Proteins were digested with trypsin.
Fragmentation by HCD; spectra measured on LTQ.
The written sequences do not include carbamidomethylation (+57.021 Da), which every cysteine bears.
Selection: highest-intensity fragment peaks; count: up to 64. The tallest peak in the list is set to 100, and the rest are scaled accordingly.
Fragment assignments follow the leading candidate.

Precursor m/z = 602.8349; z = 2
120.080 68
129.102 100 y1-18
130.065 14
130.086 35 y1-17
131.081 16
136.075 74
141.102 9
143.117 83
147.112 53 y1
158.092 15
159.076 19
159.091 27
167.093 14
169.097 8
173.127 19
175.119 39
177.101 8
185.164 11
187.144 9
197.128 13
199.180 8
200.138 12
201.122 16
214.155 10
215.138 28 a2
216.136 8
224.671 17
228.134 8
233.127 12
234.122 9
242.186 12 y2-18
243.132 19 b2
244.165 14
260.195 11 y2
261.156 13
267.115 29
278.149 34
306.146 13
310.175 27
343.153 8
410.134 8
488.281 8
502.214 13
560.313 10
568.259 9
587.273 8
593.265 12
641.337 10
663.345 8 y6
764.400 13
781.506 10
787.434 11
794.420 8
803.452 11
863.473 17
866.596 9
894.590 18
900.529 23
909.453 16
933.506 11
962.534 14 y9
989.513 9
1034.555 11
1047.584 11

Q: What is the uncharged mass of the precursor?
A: The expression (m/z − 1.00728) × 2 evaluates to 1203.655 Da.

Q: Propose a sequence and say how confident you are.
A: EIVSIVCGSLK (98%)

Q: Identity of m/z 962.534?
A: m/z 962.534 is y9: the last 9 residues (VSIVCGSLK), charge 1+.

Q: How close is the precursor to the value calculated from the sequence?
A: Taking 602.8339 as the calculated m/z, the error equals +1.6 ppm.

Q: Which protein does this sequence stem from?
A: Probable protein phosphatase 2C 62 (At4g33500, Q93V88), residues 653 to 663; the same sequence is also encoded elsewhere (other genes: 3).

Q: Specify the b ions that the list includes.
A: b2.